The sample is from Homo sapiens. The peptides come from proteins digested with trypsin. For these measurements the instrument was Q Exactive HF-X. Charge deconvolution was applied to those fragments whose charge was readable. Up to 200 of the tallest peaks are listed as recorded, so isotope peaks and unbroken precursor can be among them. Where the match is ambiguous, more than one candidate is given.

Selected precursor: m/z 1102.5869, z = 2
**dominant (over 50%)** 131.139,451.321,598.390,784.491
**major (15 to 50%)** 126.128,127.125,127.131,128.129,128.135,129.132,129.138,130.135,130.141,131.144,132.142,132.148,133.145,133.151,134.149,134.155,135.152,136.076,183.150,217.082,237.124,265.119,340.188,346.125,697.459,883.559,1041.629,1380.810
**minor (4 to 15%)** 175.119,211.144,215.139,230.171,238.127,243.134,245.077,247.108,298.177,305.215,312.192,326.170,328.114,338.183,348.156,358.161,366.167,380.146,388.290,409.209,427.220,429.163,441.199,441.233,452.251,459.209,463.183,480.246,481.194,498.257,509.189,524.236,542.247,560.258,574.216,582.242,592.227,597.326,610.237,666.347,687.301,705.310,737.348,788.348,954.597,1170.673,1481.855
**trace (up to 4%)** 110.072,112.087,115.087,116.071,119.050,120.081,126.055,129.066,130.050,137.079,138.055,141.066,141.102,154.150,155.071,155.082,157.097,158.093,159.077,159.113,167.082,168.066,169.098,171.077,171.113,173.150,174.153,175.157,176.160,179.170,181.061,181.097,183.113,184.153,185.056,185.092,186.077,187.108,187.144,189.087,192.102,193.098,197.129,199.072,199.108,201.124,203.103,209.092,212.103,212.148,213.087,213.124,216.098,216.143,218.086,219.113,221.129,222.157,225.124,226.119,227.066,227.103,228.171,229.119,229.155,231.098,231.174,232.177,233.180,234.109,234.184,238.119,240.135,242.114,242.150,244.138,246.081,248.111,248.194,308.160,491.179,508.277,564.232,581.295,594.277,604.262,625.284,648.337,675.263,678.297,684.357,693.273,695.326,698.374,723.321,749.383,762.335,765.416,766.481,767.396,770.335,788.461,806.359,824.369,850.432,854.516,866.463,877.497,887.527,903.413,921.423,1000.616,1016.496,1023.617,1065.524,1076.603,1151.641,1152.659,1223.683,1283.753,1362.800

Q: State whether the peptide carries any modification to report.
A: Yes. Modification list: a TMTpro tag on K17.

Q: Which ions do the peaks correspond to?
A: 451.321 y1, 598.390 y2, 697.459 y3, 784.491 y4, 883.559 y5, 954.597 y6, 1041.629 y7, 1170.673 y8, 1283.753 y9, 1380.810 y10, 1481.855 y11, 265.119 b2, 366.167 b3, 481.194 b4, 610.237 b5, 723.321 b6, 824.369 b7, 921.423 b8, 766.481 y4-H2O, 1023.617 y7-H2O, 1152.659 y8-H2O, 1362.800 y10-H2O, 247.108 b2-H2O, 348.156 b3-H2O, 463.183 b4-H2O, 592.227 b5-H2O, 705.310 b6-H2O, 806.359 b7-H2O, 903.413 b8-H2O, 1016.496 b9-H2O, 237.124 a2, 582.242 a5, 695.326 a6, 141.066 int SA-H2O, 159.077 int SA, 159.113 int VS-CO, 169.098 int VS-H2O, 171.113 int AV, 181.097 int TP-H2O, 183.150 int PI-CO, 187.108 int VS, 187.144 int LT-CO, 189.087 int TD-CO, 197.129 int LT-H2O, 199.072 int TD-H2O, 199.108 int TP, 211.144 int PI, 215.139 int LT, 217.082 int TD, 225.124 int EL-H2O, 227.066 int DE-H2O, 243.134 int EL, 245.077 int DE, 312.192 int LTP, 328.114 int TDE-H2O, 340.188 int PIE, 346.125 int TDE, 358.161 int DEL, 380.146 int YTD, 427.220 int PIES, 441.233 int ELTP, 459.209 int TDEL, 498.257 int PIESA, 509.189 int YTDE, 597.326 int PIESAV, 120.081 immonium F, 136.076 immonium Y, 305.215 intact tag, 126.128 tag reporter, 127.125 tag reporter, 127.131 tag reporter, 128.129 tag reporter, 128.135 tag reporter, 129.132 tag reporter, 129.138 tag reporter, 130.135 tag reporter, 130.141 tag reporter, 131.139 tag reporter, 131.144 tag reporter, 132.142 tag reporter, 132.148 tag reporter, 133.145 tag reporter, 133.151 tag reporter, 134.149 tag reporter, 134.155 tag reporter, 135.152 tag reporter, 137.079 immonium Y 13C, 184.153 int PI-CO 13C, 212.148 int PI 13C, 216.143 int LT 13C, 218.086 int TD 13C, 238.127 a2 13C, 244.138 int EL 13C, 246.081 int DE 13C, 248.111 b2-H2O 13C

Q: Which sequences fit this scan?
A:
* TYTDELTPIESAVSVFK[TMTpro]: 99%

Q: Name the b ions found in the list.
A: b2, b3, b4, b5, b6, b7 and b8.

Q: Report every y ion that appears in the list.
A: y1, y2, y3, y4, y5, y6, y7, y8, y9, y10 and y11.